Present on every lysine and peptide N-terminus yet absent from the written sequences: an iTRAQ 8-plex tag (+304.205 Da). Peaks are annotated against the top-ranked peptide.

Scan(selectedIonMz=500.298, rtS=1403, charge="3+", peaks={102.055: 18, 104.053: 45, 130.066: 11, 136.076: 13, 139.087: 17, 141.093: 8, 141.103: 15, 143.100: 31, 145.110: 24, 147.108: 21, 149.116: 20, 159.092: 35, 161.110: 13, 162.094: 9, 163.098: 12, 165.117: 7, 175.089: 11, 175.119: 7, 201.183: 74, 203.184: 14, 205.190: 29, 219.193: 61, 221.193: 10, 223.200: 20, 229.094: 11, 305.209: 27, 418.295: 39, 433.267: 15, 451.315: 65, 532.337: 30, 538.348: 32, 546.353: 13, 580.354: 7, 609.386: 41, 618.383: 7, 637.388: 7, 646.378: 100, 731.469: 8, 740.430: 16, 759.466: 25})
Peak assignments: 104.053 imm. M; 229.094 NN internal; 305.209 whole tag; 418.295 b1; 451.315 y1; 532.337 b2; 538.348 y2; 609.386 y3; 618.383 a3; 646.378 b3; 731.469 a4; 740.430 y4; 759.466 b4
Interpretation: LNNLMASK
Conf.: secure
Modified residues: only the fixed ones; Molecular formula: C51[13C]14H115N17[15N]2O18S; Monoisotopic mass: 1497.8799 Da; Explained intensity: 46%; Order not shown by the fragments: none

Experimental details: Taxon: Acanthochromis polyacanthus. Proteins were subjected to digestion with trypsin. Instrument = Q Exactive HF.